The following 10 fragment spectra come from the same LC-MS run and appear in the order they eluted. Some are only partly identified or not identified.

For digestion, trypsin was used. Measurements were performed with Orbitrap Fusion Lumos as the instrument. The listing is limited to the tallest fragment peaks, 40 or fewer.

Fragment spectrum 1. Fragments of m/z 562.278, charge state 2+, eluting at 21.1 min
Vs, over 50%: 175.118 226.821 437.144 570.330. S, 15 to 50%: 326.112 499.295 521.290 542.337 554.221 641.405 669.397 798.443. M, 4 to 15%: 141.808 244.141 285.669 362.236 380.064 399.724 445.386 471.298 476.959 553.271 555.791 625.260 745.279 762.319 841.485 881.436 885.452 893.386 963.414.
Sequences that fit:
1. [+304.2071]-GHAVEC[+47.9847]R	90%
Modifications: a TMTpro tag on the N-terminus and trioxidation on C6 | Theoretical neutral mass: 1122.5412 Da | Precursor neutral mass: 1122.541 Da
Matched peaks: 175.118 = y1; 326.112 = y2; 362.236 = b1; 399.724 = b5++; 437.144 = y3-H2O; 471.298 = a2; 499.295 = b2; 542.337 = a3; 553.271 = precursor-H2O++; 554.221 = y4; 570.330 = b3; 625.260 = y5; 641.405 = a4; 669.397 = b4; 762.319 = y6; 798.443 = b5

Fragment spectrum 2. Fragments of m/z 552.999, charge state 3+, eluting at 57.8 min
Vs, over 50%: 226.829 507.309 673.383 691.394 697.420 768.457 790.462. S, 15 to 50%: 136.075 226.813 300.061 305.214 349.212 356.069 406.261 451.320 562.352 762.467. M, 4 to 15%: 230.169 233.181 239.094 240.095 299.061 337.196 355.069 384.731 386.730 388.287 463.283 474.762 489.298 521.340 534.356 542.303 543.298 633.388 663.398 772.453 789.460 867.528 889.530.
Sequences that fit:
1. [+304.2071]-TTPSVVAYT[-18.0106]K[+304.2071]	90%
Modifications: a TMTpro tag on the N-terminus, dehydration on T9 and a TMTpro tag on K10 | Theoretical neutral mass: 1655.9744 Da | Protein's organism: Bdellovibrio bacteriovorus | Precursor neutral mass: 1655.975 Da
Matched peaks: 136.075 = imm(Y); 305.214 = cleaved tag; 349.212 = y3++; 384.731 = y4++; 406.261 = b1; 451.320 = y1; 489.298 = b2-H2O; 507.309 = b2; 534.356 = y2; 663.398 = a4; 673.383 = b4-H2O; 691.394 = b4; 697.420 = y3; 762.467 = a5; 768.457 = y4; 772.453 = b5-H2O; 790.462 = b5; 867.528 = y5; 889.530 = b6

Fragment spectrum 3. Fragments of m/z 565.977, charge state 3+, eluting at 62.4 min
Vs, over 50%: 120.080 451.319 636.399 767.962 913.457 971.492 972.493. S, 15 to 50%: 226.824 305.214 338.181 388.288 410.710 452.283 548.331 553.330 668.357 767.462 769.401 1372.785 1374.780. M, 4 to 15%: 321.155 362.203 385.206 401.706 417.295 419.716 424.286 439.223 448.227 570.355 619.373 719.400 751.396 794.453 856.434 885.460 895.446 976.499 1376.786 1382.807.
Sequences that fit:
1. [+304.2071]-FTN[+0.9840]TSGFANK[+304.2071]	99%
Modifications: a TMTpro tag on the N-terminus, deamidation on N3 and a TMTpro tag on K10 | Theoretical neutral mass: 1694.9125 Da | Precursor neutral mass: 1694.909 Da
Matched peaks: 120.080 = imm(F); 305.214 = cleaved tag; 424.286 = a1; 451.319 = y1; 452.283 = b1; 548.331 = y2-NH3; 553.330 = b2; 619.373 = y3-NH3; 636.399 = y3; 668.357 = b3; 751.396 = b4-H2O; 769.401 = b4; 856.434 = b5; 885.460 = a6; 895.446 = b6-H2O; 913.457 = b6

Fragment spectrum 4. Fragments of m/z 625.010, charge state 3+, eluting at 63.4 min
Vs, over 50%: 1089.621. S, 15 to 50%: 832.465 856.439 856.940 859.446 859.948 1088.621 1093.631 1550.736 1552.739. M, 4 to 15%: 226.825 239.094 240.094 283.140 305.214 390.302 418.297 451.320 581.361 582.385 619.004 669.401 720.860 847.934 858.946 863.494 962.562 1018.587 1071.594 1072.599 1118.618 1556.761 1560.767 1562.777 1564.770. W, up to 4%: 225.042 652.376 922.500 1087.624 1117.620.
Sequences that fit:
1. [+304.2071]-GHFK[+304.2071]SRM[+15.9949]ETR	25%
2. [+304.2071]-TNLSSLYTSEK[+304.2071] and a sodium ion in place of a proton (+21.982 Da), position not fixed by the fragments	20%
More than one peptide fits the precursor and some of the fragments.
Precursor neutral mass: 1872.008 Da
Matched peaks under the best match: 305.214 = cleaved tag; 619.004 = precursor-H2O+++

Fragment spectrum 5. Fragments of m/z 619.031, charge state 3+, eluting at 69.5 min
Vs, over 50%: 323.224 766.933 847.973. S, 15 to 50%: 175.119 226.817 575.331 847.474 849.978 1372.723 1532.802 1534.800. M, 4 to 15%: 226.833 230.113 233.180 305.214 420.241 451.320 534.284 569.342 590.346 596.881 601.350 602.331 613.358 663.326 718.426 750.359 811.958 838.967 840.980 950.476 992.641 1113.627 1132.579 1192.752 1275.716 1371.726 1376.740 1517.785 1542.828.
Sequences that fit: unassigned
Precursor neutral mass: 1854.071 Da

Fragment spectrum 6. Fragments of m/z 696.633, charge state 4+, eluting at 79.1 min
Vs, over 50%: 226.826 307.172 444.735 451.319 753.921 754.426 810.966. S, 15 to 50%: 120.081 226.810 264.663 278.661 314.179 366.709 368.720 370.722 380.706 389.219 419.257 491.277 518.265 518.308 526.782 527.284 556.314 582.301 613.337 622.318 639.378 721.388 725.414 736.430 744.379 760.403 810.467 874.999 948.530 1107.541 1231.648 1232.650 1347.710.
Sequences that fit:
1. [+304.2071]-NHGFQFQLGSVIDIDREAK[+304.2071] at M+1	99%
Modifications: a TMTpro tag on the N-terminus and a TMTpro tag on K19 | Theoretical neutral mass: 2781.5059 Da | Precursor neutral mass: 2782.503 Da (M+1 peak)
Matched peaks: 120.081 = imm(F); 278.661 = b2++; 307.172 = b3++; 380.706 = b4++; 389.219 = internal-FQL; 419.257 = b1; 444.735 = b5++; 451.319 = y1; 518.265 = b6++; 518.308 = y6++; 556.314 = b2; 582.301 = b7++; 613.337 = b3; 725.414 = y10++; 753.921 = y11++; 754.426 = y11++ 13C; 760.403 = b4; 810.467 = y12++; 810.966 = y12++ 13C

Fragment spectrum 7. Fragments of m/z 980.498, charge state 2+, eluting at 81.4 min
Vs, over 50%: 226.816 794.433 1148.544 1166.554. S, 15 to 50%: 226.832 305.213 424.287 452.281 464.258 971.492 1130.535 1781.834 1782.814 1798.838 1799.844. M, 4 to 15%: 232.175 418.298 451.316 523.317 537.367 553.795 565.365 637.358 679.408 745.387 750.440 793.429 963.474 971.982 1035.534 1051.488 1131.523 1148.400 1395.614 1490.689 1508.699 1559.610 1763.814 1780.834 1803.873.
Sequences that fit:
1. [+304.2071]-FLNDP[+15.9949]QAFNEAFAR	40%
Precursor neutral mass: 1958.981 Da
Matched peaks: 305.213 = cleaved tag; 424.287 = a1; 452.281 = b1; 464.258 = y4; 537.367 = a2; 565.365 = b2; 679.408 = b3; 794.433 = b4; 971.492 = precursor-H2O++; 971.982 = precursor-NH3++; 1035.534 = b6; 1148.544 = y10-H2O; 1166.554 = y10; 1395.614 = y12; 1490.689 = y13-H2O; 1508.699 = y13

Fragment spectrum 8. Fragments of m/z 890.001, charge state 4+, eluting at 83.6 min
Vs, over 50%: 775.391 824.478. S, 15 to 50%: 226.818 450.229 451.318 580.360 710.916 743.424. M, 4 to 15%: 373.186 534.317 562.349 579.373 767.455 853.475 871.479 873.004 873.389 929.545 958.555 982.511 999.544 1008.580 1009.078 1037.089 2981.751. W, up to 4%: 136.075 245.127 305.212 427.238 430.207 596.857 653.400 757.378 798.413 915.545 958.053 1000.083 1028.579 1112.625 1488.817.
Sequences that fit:
1. [+304.2071]-AGTPEK[+304.2071]LDLNPIGTGPFQLQQYQ[+0.9840]K[+304.2071]	95%
Modifications: a TMTpro tag on the N-terminus, a TMTpro tag on K6, deamidation on Q23 and a TMTpro tag on K24 | Theoretical neutral mass: 3555.9759 Da | Precursor neutral mass: 3555.975 Da
Matched peaks: 136.075 = imm(Y); 245.127 = internal-PF; 305.212 = cleaved tag; 373.186 = internal-PFQ; 430.207 = internal-GPFQ; 451.318 = y1; 534.317 = b3; 562.349 = y2-H2O; 580.360 = y2; 596.857 = b6++; 653.400 = b7++; 710.916 = b8++; 743.424 = y3; 767.455 = b9++; 824.478 = b10++; 853.475 = y4-H2O; 871.479 = y4; 873.004 = b11++; 929.545 = b12++; 958.053 = b13++; 958.555 = b13++ 13C; 982.511 = y5-NH3; 999.544 = y5; 1008.580 = b14++; 1009.078 = b14++ 13C; 1028.579 = b15-NH3++; 1037.089 = b15++; 1112.625 = y6

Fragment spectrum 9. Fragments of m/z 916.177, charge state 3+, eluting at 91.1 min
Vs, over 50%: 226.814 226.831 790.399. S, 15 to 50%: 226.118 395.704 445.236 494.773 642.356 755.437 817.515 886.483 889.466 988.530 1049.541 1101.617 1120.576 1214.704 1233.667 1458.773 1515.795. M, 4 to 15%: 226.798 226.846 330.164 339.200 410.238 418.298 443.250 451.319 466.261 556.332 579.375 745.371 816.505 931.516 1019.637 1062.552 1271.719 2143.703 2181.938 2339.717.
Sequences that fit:
1. [+304.2071]-GQNADVVLLGP[+15.9949]QIAYMLPEIQR at M+1	90%
Modifications: a TMTpro tag on the N-terminus and oxidation on P11 | Theoretical neutral mass: 2744.4856 Da | Precursor neutral mass: 2745.509 Da (M+1 peak)
Matched peaks: 642.356 = y5; 755.437 = y6; 790.399 = b5; 886.483 = y7; 889.466 = b6; 988.530 = b7; 1049.541 = y8; 1101.617 = b8; 1120.576 = y9; 1214.704 = b9; 1233.667 = y10; 1271.719 = b10

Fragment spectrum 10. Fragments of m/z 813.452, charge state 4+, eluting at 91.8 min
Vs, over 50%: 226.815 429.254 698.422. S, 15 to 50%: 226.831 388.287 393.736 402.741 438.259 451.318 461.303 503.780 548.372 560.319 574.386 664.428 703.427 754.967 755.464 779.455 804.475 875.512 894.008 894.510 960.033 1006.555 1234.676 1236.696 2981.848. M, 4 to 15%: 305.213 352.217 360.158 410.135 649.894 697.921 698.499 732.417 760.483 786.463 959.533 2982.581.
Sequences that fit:
1. [+304.2071]-GVLETAMLDVMYDIPSK[+304.2071]N[+0.9840]NVK[+304.2071]	98%
Modifications: a TMTpro tag on the N-terminus, a TMTpro tag on K17, deamidation on N18 and a TMTpro tag on K21 | Theoretical neutral mass: 3249.7811 Da | Protein's organism: Bdellovibrio bacteriovorus | Precursor neutral mass: 3249.779 Da
Matched peaks: 305.213 = cleaved tag; 360.158 = internal-MLD; 410.135 = internal-MYD; 451.318 = y1; 461.303 = b2; 574.386 = b3; 649.894 = y6++; 664.428 = y3; 698.422 = y7++; 703.427 = b4; 732.417 = internal-PSK[+304.2071]N[+0.9840]; 754.967 = y8++; 755.464 = y8++ 13C; 779.455 = y4; 786.463 = b5-H2O; 804.475 = b5; 875.512 = b6; 894.008 = y10++; 894.510 = y10++ 13C; 959.533 = y11++; 1006.555 = b7; 1234.676 = b9